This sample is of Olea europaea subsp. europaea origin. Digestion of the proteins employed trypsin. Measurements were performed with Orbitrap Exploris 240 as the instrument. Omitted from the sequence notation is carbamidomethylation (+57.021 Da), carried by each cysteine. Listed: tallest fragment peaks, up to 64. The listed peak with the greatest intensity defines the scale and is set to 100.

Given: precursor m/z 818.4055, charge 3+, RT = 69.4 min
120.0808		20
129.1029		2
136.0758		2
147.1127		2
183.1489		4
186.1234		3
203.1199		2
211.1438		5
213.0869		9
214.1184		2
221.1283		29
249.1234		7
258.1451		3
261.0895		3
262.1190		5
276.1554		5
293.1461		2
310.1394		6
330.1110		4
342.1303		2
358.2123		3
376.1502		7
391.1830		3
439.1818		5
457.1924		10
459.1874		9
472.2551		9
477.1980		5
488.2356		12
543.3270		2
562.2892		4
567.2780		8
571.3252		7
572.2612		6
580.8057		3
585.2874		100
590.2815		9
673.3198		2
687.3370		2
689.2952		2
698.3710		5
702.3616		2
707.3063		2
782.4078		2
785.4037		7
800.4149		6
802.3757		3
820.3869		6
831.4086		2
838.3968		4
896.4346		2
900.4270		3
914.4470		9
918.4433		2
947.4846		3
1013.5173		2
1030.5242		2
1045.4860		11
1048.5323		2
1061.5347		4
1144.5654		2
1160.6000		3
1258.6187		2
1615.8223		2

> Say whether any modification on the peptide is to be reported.
Modifications to report: none.

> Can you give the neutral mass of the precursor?
In daltons, 2452.195, from (m/z − 1.00728) × 3.

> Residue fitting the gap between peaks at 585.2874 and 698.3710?
Subtraction gives 113.0836, which matches the residue mass of leucine or isoleucine (L/I) (113.0841).

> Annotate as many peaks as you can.
147.1127 [y1], 276.1554 [y2], 391.1830 [y3], 488.2356 [y4], 585.2874 [y5], 293.1461 [y5++], 698.3710 [y6], 785.4037 [y7], 914.4470 [y8], 1045.4860 [y9], 1144.5654 [y10], 249.1234 [b2], 838.3968 [b7], 1048.5323 [b9], 129.1029 [y1-H2O], 258.1451 [y2-H2O], 567.2780 [y5-H2O], 896.4346 [y8-H2O], 707.3063 [b6-H2O], 820.3869 [b7-H2O], 1030.5242 [b9-H2O], 221.1283 [a2], 183.1489 [int. LP-CO], 186.1234 [int. NV-CO], 211.1438 [int. LP], 213.0869 [int. PD], 214.1184 [int. NV], 261.0895 [int. ME], 262.1190 [int. FN], 310.1394 [int. PPD], 342.1303 [int. PDE], 358.2123 [int. PLF], 376.1502 [int. PDY], 439.1818 [int. PPDE], 472.2551 [int. PLFN], 477.1980 [int. PDYT], 571.3252 [int. PLFNV], 590.2815 [int. PDYTL], 687.3370 [int. PDYTLP], 702.3616 [int. PLFNVM], 120.0808 [immonium F], 136.0758 [immonium Y]

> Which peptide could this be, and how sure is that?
{"TFPDYTLPLFNVMESIPPDEK": 0.99}